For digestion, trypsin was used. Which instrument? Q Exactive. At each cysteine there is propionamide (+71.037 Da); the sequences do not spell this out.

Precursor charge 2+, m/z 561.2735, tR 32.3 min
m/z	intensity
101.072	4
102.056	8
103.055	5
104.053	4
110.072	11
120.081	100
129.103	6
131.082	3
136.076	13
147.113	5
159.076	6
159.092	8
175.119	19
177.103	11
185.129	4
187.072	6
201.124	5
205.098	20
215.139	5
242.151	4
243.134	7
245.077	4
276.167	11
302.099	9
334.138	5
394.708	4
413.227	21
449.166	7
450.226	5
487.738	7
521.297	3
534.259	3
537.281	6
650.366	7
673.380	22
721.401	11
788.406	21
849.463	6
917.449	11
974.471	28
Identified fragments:
175.119  y1 +R
276.167  y2 +T
413.227  y3 +H
673.380  y5 +LF
788.406  y6 +D
394.708  y6^2+
917.449  y7 +E
974.471  y8 +G
487.738  y8^2+
205.098  b2 +FG
334.138  b3 +E
449.166  b4 +D
450.226  y7-18^2+
177.103  a2
159.076  int GE-28
187.072  int GE
245.077  int ED
302.099  int GED
102.056  E immonium
110.072  H immonium
120.081  F immonium
Putative peptide: FGEDLFHTR, 99%
Share of listed intensity explained: 76%
Bond coverage: 7 of 8
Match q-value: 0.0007
Measured neutral mass: 1120.532 Da